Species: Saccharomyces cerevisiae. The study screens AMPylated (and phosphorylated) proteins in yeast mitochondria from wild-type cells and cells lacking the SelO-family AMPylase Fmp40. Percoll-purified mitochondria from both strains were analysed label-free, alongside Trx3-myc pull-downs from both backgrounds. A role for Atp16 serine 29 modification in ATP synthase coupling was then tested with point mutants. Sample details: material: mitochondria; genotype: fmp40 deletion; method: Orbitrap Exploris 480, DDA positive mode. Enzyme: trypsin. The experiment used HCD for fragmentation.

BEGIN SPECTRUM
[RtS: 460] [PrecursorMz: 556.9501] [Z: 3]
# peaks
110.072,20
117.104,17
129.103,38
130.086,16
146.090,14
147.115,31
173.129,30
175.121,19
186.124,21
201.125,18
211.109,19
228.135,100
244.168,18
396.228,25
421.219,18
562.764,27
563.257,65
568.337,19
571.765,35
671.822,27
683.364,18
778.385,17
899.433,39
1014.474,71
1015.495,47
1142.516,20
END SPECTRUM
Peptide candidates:
1. INVTVQN[+0.9840]SEDKHQR	98%
Mods: deamidation on N7
Formula: C68H113N23O26
Theoretical neutral mass: 1667.8227 Da
Error: +3.4 ppm
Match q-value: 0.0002
Protein match: Large ribosomal subunit protein uL6m (MRPL6, P32904)
Protein's organism: Saccharomyces cerevisiae
Measured neutral mass: 1667.828 Da
Peaks accounted for: 110.072 [Imm-H], 173.129 [internal VT-CO], 175.121 [y1], 201.125 [internal VT], 211.109 [b2-NH3], 228.135 [b2], 562.764 [y9-H2O++], 563.257 [y9-NH3++], 568.337 [y4], 571.765 [y9++], 671.822 [y11++], 683.364 [y5], 778.385 [y13++], 899.433 [y7], 1014.474 [y8], 1142.516 [y9]